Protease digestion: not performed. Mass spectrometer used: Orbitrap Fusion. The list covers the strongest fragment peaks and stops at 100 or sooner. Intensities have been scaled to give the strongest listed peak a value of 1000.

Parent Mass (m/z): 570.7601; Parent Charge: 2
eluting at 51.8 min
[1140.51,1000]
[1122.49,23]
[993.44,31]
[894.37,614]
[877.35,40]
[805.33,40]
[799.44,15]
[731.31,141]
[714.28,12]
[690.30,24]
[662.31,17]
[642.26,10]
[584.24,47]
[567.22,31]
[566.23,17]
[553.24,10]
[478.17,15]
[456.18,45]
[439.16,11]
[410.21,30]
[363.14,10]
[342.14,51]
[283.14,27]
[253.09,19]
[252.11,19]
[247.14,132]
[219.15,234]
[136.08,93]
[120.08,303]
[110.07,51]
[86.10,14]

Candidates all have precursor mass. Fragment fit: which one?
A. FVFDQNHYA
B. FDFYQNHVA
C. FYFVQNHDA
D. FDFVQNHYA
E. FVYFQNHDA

E = FVYFQNHDA.

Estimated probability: 0.99
Fragment matches:
* 110.07 = imm H
* 120.08 = imm F
* 136.08 = imm Y
* 219.15 = a2
* 247.14 = b2
* 252.11 = int NH
* 253.09 = int HD
* 342.14 = y3
* 410.21 = b3
* 439.16 = y4-NH3
* 456.18 = y4
* 553.24 = int YFQN
* 566.23 = y5-H2O
* 567.22 = y5-NH3
* 584.24 = y5
* 714.28 = y6-NH3
* 731.31 = y6
* 877.35 = y7-NH3
* 894.37 = y7
* 993.44 = y8
* 1140.51 = prec